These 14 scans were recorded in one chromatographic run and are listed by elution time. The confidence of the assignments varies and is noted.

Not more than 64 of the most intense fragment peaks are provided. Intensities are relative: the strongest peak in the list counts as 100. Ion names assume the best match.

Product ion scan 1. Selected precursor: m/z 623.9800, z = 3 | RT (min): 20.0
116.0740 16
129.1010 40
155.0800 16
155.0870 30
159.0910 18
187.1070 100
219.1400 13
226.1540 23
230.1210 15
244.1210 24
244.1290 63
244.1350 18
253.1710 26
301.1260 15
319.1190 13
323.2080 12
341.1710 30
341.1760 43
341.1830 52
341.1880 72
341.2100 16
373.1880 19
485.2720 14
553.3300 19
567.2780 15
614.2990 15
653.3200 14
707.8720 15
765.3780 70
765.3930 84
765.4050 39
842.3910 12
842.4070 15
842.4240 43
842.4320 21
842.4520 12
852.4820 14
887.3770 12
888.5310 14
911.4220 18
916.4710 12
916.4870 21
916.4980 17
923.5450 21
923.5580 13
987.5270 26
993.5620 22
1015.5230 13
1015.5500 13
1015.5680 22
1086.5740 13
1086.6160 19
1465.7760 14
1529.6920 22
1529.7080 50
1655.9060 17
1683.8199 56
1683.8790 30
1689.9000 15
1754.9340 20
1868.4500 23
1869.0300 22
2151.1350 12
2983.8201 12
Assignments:
- 187.1070: y2
- 244.1290: y3
- 341.1830: y4
- 916.4870: b7
- 1015.5500: b8
- 1086.5740: b9
- 707.8720: b13++
- 765.3780: b14++
- 1683.8199: b16
- 842.4240: b16++
- 852.4820: b7-CH4SO
- 159.0910: W immonium
Ranked matches:
- RM[Oxidation]KLNWAVAAGAEDPGPA (prob. 85%)
Mass error: -1.1 ppm

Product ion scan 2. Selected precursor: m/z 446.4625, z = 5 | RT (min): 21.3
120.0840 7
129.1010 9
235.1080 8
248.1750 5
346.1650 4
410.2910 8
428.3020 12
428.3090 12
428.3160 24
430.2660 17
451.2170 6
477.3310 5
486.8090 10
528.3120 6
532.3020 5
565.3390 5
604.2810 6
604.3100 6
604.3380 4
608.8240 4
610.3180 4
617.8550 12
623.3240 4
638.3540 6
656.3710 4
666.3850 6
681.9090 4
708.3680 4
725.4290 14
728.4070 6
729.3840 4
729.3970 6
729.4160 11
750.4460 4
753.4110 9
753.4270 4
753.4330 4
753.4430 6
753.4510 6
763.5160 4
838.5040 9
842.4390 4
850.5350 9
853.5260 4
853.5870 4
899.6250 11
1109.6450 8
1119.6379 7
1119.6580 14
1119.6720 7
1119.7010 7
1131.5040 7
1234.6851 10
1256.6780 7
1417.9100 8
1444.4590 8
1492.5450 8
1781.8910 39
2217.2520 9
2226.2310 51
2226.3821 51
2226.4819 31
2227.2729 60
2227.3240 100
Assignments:
- 430.2660: y7++
- 486.8090: y8++
- 1119.6580: y9
- 1234.6851: y10
- 617.8550: y10++
- 681.9090: y11++
- 248.1750: b4++
- 753.4270: b6
- 1109.6450: b9
- 1256.6780: b10
- 728.4070: y6-H2O
- 729.3970: y6-NH3
- 477.3310: b4-H2O
- 120.0840: F immonium
Ranked matches:
- PRKIEEIKDFLLTARRKD (prob. 90%)
Mass error: -1.8 ppm

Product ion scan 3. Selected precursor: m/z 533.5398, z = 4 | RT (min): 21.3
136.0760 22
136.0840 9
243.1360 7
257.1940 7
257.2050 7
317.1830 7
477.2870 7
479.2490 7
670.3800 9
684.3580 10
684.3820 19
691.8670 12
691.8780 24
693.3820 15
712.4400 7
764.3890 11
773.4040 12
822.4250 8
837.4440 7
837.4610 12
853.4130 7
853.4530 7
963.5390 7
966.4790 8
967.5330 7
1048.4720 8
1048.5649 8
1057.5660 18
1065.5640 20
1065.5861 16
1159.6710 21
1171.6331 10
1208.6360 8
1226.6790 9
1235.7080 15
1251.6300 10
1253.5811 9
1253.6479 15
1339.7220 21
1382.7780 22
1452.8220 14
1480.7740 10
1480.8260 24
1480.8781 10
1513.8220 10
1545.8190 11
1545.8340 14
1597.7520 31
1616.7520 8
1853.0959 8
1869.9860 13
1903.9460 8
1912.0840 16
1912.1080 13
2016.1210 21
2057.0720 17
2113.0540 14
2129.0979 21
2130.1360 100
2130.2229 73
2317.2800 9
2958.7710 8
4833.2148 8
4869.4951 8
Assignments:
- 693.3820: y5
- 822.4250: y6
- 691.8780: y11++
- 1545.8190: y12
- 773.4040: y12++
- 837.4610: y13++
- 243.1360: y2-H2O
- 764.3890: y12-H2O++
- 136.0760: Y immonium
Ranked matches:
- NSQKKYFGRSLELYREL (prob. 90%)
Mass error: +3.7 ppm

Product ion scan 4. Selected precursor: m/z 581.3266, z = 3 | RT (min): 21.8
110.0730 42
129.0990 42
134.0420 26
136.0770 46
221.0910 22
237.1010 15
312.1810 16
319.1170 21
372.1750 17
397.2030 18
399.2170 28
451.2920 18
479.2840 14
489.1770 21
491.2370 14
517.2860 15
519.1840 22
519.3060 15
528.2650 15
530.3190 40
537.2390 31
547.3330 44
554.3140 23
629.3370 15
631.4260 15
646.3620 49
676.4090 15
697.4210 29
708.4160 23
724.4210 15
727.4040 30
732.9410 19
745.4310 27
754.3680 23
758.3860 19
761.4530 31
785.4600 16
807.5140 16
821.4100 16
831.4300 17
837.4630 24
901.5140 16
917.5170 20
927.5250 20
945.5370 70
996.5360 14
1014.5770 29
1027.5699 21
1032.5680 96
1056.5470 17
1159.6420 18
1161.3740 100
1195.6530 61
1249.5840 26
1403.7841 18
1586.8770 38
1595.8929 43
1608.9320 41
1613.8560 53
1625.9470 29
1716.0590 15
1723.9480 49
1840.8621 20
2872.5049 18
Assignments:
- 646.3620: y6
- 745.4310: y7
- 945.5370: y9
- 1032.5680: y10
- 1195.6530: y11
- 1613.8560: y15
- 547.3330: b5
- 399.2170: b7++
- 676.4090: b12++
- 732.9410: b13++
- 761.4530: b14++
- 1608.9320: b15
- 629.3370: y6-NH3
- 727.4040: y7-H2O
- 927.5250: y9-H2O
- 1014.5770: y10-H2O
- 530.3190: b5-NH3
- 724.4210: b13-NH3++
- 110.0730: H immonium
- 136.0770: Y immonium
Ranked matches:
- KPLAHYSSLVRVLGSD (prob. 99%)
Mass error: +3.3 ppm

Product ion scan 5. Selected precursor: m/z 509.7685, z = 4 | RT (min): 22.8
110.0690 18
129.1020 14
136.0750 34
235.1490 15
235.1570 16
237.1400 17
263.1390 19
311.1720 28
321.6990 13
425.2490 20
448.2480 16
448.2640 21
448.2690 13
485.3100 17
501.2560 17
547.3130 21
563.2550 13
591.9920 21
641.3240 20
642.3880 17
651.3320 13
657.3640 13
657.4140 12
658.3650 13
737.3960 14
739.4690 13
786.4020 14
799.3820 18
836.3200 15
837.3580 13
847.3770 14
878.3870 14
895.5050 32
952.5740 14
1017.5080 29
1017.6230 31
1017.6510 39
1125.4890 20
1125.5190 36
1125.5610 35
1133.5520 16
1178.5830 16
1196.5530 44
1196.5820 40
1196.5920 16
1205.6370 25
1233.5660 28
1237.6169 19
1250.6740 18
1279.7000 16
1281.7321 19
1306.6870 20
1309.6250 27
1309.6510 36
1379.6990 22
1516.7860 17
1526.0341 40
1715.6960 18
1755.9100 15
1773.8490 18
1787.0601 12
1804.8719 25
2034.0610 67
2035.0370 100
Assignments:
- 448.2480: y4
- 547.3130: y5
- 737.3960: y13++
- 263.1390: b2
- 563.2550: b4
- 878.3870: b6
- 658.3650: y6-NH3
- 786.4020: y7-NH3
- 1755.9100: b15-H2O
- 110.0690: H immonium
- 136.0750: Y immonium
Ranked matches:
- YVHYWEKGGIQQVKGPF (prob. 90%)
Mass error: +6.5 ppm

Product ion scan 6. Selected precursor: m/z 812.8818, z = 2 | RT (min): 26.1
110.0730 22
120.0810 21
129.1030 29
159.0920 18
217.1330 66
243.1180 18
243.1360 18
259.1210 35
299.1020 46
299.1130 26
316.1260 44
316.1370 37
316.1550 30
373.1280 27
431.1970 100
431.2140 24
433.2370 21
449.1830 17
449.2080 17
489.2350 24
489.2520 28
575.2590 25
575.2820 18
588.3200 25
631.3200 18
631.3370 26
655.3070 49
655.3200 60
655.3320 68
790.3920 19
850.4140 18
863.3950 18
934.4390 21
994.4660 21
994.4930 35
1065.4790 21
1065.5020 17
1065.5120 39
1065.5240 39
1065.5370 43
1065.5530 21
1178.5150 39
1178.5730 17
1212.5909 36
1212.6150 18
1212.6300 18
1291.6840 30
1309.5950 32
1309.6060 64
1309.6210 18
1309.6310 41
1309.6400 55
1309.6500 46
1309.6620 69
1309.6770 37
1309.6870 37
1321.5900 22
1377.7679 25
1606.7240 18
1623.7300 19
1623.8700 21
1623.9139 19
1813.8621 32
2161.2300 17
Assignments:
- 850.4140: y8
- 994.4660: y10
- 1065.5020: y11
- 1212.5909: y12
- 1309.6310: y13
- 655.3200: y13++
- 316.1260: b2
- 243.1360: y2-H2O
- 120.0810: F immonium
- 159.0920: W immonium
Ranked matches:
- WEPFASGKTSESGEL (prob. 90%)
Mass error: +4.5 ppm

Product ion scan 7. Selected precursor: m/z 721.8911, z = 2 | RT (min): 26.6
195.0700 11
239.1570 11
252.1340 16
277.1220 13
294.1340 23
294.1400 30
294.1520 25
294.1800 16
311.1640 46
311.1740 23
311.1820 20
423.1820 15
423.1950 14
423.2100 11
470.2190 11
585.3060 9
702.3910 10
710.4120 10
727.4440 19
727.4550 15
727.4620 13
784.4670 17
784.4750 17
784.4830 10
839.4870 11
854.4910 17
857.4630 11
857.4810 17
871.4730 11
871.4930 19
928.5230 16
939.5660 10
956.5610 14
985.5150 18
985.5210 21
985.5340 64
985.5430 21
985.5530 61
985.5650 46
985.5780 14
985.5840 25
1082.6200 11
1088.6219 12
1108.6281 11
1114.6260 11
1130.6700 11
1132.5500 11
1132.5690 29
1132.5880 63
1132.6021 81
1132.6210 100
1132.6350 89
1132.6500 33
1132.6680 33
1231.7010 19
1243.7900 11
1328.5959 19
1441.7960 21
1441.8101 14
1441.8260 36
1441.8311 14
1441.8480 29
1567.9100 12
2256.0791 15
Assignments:
- 727.4440: y7
- 784.4670: y8
- 871.4930: y9
- 928.5230: y10
- 985.5430: y11
- 1132.6021: y12
- 1231.7010: y13
- 311.1740: b3
- 710.4120: y7-NH3
- 294.1400: b3-NH3
Ranked matches:
- NPVFGGSGPALTGLR (prob. 99%)
Mass error: -0.1 ppm

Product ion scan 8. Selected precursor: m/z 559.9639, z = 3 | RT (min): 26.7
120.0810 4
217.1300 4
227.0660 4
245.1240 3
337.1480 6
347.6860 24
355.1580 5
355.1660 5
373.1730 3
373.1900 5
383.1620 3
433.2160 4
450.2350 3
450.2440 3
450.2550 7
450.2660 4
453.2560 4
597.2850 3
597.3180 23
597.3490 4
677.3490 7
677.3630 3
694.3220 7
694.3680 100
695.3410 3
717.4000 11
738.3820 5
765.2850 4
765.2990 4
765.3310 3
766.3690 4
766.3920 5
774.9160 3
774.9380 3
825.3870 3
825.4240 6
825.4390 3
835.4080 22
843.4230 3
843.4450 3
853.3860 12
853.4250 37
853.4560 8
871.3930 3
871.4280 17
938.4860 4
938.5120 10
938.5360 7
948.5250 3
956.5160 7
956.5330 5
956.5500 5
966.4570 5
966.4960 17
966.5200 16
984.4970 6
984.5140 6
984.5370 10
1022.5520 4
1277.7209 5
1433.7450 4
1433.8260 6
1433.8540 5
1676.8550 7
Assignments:
- 450.2440: y3
- 597.3180: y4
- 694.3680: y5
- 347.6860: y5++
- 1022.5520: y9
- 1277.7209: y11
- 1433.8260: y13
- 717.4000: y13++
- 774.9160: y14++
- 871.4280: b9
- 984.5140: b10
- 433.2160: y3-NH3
- 677.3490: y5-NH3
- 227.0660: b2-H2O
- 383.1620: b4-H2O
- 695.3410: b7-H2O
- 766.3920: b8-H2O
- 853.4250: b9-H2O
- 966.4960: b10-H2O
- 956.5160: a10
- 373.1900: int PFQ
- 120.0810: F immonium
Ranked matches:
- EDGVVRGASIPFQFR (prob. 99%)
Mass error: +3.8 ppm

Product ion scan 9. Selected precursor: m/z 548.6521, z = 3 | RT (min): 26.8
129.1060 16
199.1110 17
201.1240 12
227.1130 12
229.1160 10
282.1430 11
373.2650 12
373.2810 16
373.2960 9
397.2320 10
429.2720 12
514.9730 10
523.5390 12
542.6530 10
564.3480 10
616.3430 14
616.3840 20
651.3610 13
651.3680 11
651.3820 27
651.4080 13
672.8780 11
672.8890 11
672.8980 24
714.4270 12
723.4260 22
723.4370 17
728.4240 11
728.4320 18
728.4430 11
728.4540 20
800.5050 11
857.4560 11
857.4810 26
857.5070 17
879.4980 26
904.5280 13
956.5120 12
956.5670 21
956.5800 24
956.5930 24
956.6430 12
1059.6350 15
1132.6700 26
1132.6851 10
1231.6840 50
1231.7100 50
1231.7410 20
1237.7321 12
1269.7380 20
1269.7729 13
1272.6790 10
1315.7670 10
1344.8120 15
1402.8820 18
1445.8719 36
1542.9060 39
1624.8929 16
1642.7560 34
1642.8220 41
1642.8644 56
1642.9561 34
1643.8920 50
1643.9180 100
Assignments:
- 904.5280: y9
- 1231.7100: y12
- 616.3430: y12++
- 1344.8120: y13
- 672.8980: y13++
- 1445.8719: y14
- 723.4260: y14++
- 1542.9060: y15
- 514.9730: y15+++
- 199.1110: b2
- 714.4270: y14-H2O++
- 282.1430: b3-H2O
- 542.6530: p-H2O+++
Ranked matches:
- TPTLVEVSRSLGKVGT (prob. 90%)
Mass error: +5.5 ppm

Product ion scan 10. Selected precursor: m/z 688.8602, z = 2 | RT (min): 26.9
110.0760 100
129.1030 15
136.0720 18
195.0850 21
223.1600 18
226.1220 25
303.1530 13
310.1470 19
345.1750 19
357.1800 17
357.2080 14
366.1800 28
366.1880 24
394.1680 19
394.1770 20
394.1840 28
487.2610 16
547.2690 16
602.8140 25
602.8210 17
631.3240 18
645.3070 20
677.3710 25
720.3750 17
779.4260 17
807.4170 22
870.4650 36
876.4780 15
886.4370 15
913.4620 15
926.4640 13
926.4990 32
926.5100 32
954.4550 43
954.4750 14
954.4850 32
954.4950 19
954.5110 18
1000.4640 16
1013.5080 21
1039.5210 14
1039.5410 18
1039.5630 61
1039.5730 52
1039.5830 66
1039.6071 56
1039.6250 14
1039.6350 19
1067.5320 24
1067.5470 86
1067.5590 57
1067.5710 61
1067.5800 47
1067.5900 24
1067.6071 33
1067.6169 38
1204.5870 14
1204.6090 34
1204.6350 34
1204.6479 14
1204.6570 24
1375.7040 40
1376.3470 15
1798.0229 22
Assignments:
- 310.1470: y3
- 870.4650: y8
- 394.1680: b5
- 720.3750: b8
- 807.4170: b9
- 954.4750: b10
- 1067.5590: b11
- 1204.6350: b12
- 602.8140: b12++
- 631.3240: b13++
- 1039.5630: a11
Ranked matches:
- [Gln->pyro-Glu]-QGGPALGRSFLHGP (prob. 90%)
Mass error: +4.5 ppm

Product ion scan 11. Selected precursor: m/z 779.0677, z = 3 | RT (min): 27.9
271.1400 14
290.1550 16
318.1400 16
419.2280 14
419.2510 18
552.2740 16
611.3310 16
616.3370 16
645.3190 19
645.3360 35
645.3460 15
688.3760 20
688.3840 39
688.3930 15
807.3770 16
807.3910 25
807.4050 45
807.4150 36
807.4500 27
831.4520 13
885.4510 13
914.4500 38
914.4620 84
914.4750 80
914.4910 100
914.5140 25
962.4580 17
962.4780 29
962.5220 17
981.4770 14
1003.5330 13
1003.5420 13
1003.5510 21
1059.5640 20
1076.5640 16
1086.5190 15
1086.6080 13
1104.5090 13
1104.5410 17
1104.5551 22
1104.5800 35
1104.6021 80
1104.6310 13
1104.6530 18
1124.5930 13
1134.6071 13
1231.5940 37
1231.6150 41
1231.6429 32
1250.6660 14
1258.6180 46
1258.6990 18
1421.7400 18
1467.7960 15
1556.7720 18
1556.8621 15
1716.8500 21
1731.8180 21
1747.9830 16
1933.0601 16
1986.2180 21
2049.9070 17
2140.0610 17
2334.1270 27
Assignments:
- 688.3760: y7
- 914.4750: y9
- 1231.6150: y12
- 807.4050: b8
- 1003.5330: b10
- 1104.5800: b11
Ranked matches:
- APSPPPPYPVTPGYPEPALHPGP (prob. 60%)

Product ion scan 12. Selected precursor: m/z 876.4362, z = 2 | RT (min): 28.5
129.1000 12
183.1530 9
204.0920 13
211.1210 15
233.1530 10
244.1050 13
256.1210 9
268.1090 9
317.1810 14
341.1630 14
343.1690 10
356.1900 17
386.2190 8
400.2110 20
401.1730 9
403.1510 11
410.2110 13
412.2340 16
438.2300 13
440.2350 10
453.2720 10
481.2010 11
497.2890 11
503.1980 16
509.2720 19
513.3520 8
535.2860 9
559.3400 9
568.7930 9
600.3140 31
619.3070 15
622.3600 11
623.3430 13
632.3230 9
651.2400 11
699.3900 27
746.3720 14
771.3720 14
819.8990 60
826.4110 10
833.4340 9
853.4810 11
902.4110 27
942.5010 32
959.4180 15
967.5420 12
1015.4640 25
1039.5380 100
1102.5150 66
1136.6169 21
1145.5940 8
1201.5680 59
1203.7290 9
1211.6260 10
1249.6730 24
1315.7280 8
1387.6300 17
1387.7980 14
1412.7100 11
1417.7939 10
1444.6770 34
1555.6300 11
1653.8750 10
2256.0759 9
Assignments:
- 503.1980: y4
- 1015.4640: y9
- 1102.5150: y10
- 1201.5680: y11
- 1387.6300: y12
- 1444.6770: y13
- 771.3720: y14++
- 819.8990: y15++
- 1249.6730: b12
- 341.1630: int PGW
Ranked matches:
- LPPGWVSLGRADPEEE (prob. 99%)
Mass error: +3.0 ppm

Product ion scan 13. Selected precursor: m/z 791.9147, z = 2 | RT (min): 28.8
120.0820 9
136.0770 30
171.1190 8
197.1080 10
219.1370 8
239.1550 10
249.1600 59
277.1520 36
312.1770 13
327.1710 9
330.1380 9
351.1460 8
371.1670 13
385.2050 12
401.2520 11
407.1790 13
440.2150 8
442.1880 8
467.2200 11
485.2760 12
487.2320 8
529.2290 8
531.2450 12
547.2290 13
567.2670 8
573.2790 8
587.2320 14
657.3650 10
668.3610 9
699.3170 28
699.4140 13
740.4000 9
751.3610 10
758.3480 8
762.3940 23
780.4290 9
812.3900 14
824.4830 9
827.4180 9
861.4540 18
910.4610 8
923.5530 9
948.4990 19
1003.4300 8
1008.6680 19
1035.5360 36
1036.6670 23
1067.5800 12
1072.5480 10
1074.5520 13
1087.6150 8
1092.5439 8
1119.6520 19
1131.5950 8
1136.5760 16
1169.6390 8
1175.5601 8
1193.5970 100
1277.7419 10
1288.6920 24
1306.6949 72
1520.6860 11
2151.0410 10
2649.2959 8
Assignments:
- 762.3940: y7
- 861.4540: y8
- 948.4990: y9
- 1035.5360: y10
- 1136.5760: y11
- 1193.5970: y12
- 1306.6949: y13
- 277.1520: b2
- 1175.5601: y12-H2O
- 1288.6920: b12-NH3
- 249.1600: a2
- 136.0770: Y immonium
Ranked matches:
- YIIGTSSVARAWSAT (prob. 99%)
Mass error: -0.2 ppm

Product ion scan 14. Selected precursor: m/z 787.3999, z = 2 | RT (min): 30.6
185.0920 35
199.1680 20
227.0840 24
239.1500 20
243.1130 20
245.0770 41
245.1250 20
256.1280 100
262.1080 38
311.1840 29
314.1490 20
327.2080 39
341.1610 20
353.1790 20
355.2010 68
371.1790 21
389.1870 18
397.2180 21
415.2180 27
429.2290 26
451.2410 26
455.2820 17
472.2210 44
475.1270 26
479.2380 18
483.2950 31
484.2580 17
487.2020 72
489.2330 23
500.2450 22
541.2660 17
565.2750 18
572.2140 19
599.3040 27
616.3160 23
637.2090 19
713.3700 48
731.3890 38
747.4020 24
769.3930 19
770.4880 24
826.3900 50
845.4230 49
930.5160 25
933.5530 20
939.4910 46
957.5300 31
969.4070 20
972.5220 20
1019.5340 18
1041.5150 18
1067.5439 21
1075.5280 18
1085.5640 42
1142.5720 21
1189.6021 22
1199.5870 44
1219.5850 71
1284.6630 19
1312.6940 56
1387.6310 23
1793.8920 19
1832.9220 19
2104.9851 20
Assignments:
- 262.1080: y2
- 489.2330: y5
- 1219.5850: y12
- 185.0920: b2
- 256.1280: b3
- 355.2010: b4
- 1085.5640: b11
- 1142.5720: b12
- 1199.5870: b13
- 1312.6940: b14
- 245.0770: y2-NH3
- 939.4910: b10-H2O
- 1067.5439: b11-H2O
Ranked matches:
- SPAVPFSGTIQGGLQD (prob. 90%)
Mass error: +4.4 ppm

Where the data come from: The sample was sourced from Homo sapiens. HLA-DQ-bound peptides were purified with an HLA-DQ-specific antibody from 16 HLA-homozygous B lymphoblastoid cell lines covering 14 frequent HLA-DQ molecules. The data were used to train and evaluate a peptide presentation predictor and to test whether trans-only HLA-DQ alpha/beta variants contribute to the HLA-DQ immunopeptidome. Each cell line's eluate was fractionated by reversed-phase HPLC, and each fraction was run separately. Experimental condition: run type: fraction series; strain: IHW09043; material: HLA-homozygous B lymphoblastoid cells; medium: RPMI with 15% fetal bovine serum and sodium pyruvate; extract: HLA-DQ-bound peptides (SPVL3 antibody affinity eluate); fraction: RP-HPLC fraction 22. The peptides were not produced by a protease digestion step. Instrument used: TripleTOF 5600.